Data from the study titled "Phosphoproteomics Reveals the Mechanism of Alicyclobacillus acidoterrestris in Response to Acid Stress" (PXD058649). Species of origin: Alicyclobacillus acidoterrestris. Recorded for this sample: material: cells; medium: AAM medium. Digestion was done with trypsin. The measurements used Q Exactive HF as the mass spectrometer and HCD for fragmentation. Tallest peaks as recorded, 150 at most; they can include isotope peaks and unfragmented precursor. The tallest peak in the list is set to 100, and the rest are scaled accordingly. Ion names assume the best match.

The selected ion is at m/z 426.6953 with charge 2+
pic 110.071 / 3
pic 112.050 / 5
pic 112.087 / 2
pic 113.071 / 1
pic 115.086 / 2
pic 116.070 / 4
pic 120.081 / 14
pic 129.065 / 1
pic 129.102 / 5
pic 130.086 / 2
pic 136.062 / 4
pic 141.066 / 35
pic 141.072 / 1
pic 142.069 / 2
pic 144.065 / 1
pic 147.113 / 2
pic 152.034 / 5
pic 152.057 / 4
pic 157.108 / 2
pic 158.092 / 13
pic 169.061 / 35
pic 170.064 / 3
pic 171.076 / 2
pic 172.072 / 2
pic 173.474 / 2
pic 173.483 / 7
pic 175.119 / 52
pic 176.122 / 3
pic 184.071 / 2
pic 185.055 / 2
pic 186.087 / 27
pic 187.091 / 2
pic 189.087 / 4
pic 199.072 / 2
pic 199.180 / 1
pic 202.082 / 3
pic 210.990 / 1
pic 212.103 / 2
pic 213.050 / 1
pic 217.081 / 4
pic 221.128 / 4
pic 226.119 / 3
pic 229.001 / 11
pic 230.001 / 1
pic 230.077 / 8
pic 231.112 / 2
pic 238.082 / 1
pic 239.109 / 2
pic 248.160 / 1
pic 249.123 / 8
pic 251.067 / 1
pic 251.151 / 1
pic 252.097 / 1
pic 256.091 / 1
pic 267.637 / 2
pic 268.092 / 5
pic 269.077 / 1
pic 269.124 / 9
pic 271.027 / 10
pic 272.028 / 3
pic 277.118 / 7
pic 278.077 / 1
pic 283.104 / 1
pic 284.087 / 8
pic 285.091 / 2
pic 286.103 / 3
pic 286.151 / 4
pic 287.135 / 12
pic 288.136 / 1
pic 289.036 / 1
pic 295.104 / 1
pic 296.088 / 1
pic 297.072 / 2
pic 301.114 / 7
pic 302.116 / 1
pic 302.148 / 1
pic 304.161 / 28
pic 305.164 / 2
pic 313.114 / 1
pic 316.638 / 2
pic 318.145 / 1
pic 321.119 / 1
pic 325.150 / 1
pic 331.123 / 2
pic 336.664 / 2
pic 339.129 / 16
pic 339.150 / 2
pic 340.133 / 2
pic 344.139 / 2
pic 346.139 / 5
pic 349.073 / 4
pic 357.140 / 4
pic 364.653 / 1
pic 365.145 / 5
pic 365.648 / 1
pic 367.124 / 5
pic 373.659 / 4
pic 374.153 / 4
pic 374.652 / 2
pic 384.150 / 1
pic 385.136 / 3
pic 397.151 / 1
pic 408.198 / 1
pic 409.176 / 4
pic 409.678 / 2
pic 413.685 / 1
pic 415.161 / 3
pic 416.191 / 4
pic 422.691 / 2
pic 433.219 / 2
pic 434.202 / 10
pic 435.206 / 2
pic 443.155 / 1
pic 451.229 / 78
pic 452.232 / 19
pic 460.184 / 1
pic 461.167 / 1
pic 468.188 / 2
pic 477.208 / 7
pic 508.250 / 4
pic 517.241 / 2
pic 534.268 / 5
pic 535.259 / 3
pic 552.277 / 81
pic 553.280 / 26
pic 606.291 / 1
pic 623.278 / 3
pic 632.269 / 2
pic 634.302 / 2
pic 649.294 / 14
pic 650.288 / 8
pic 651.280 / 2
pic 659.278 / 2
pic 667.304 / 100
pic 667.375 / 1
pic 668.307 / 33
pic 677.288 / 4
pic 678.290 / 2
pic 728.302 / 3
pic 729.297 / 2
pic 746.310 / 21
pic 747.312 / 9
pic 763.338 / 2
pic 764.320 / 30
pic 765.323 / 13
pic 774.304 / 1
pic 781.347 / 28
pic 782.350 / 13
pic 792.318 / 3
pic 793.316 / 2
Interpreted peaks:
- 112.087: Imm-R-NH3
- 120.081: Imm-F
- 157.108: y1-H2O
- 158.092: a2
- 169.061: b2-NH3
- 170.064: b2-NH3 isotope
- 175.119: y1
- 176.122: y1 isotope
- 186.087: b2
- 187.091: b2 isotope
- 189.087: int DT-CO
- 199.072: int DT-H2O
- 202.082: int ND-CO
- 217.081: int DT
- 221.128: int TF-CO
- 230.077: int ND
- 231.112: int TF-H2O
- 249.123: int TF
- 267.637: y4-H2O++
- 277.118: int FE
- 283.104: b3-H2O
- 284.087: b3-NH3
- 285.091: b3-NH3 isotope
- 286.151: y2-H2O
- 287.135: y2-NH3
- 288.136: y2-NH3 isotope
- 301.114: b3
- 302.116: b3 isotope
- 304.161: y2
- 305.164: y2 isotope
- 313.114: int NDT-H2O
- 325.150: y5-H2O++
- 331.123: int NDT
- 384.150: b4-H2O
- 385.136: b4-NH3
- 433.219: y3-H2O
- 434.202: y3-NH3
- 435.206: y3-NH3 isotope
- 451.229: y3
- 452.232: y3 isotope
- 534.268: y4-H2O
- 552.277: y4
- 553.280: y4 isotope
- 649.294: y5-H2O
- 667.304: y5
- 668.307: y5 isotope
- 763.338: y6-H2O
- 764.320: y6-NH3
- 765.323: y6-NH3 isotope
- 781.347: y6
- 782.350: y6 isotope
Assignment: ANDTFER 0.99
Mods: none
Explained intensity: 69%
Backbone bonds with an ion: 6 of 6
Source protein: Acyl carrier protein (acpP, T0CGH0)
Protein's organism: Alicyclobacillus acidoterrestris
Order not fixed by the main ion series: none